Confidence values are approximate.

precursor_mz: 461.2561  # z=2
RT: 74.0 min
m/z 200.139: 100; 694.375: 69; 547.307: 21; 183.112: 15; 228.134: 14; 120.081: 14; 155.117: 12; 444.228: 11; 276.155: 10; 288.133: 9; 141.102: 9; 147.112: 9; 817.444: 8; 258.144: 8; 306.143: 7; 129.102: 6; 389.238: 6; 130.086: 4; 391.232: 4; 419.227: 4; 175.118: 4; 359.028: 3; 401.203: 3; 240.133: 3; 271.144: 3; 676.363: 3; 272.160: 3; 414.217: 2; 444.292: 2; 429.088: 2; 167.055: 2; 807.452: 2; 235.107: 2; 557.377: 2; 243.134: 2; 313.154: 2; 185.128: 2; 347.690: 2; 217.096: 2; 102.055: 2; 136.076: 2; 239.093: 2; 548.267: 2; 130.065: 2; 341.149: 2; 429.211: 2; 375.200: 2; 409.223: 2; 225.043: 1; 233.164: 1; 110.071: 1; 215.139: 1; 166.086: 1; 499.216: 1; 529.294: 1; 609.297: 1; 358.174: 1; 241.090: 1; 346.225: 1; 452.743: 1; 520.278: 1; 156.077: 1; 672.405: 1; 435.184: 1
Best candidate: NIFSALEK (confidence 0.99)
PTMs: none; Monoisotopic mass: 920.4967 Da; Precursor mass error: +1.0 ppm; Matched intensity: 76%; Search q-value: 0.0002; Protein match: Uncharacterized protein (AXG93_2508s1210, A0A176WDG1); Residues: 19-26; Taxon: Marchantia polymorpha; Residues the ladder does not order: S4-A5
Peak assignments: a2 200.139 | y6 694.375 | y5 547.307 | b2 228.134 | imm F 120.081 | b4-H2O 444.228 | y2 276.155 | int. FSA-H2O 288.133 | y1 147.112 | y2-H2O 258.144 | int. FSA 306.143 | y1-H2O 129.102 | y3 389.238 | y1-NH3 130.086 | int. IFSA 419.227 | int. SALE 401.203 | y6-H2O 676.363 | int. SAL 272.160 | y7 807.452 | int. FS 235.107 | int. LE 243.134 | int. AL 185.128 | y6²⁺ 347.690 | int. FS-H2O 217.096 | imm E 102.055 | b3 375.200 | int. LE-CO 215.139 | y5-H2O 529.294 | b3-NH3 358.174 | p-NH3²⁺ 452.743
Probably co-isolated: HEQTLVDIGVLR, 3+, precursor 460.59. Ions: y1 175.118 | y4 444.292 | y5 557.377 | b5 609.297 | y6 672.405

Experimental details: Sample species: Marchantia polymorpha. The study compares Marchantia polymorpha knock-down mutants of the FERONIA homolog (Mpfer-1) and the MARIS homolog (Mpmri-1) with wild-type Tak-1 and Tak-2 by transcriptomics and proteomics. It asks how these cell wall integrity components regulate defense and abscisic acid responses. Sample details: run type: fraction series; material: thallus with rhizoids; pooled conditions: Tak-1, Tak-2, Mpfer-1, Mpmri-1; extract: strong cation exchange fractionation; fraction: SCX fraction 8. The proteins underwent trypsin digestion. Note that the data were acquired on Q Exactive Plus with HCD fragmentation.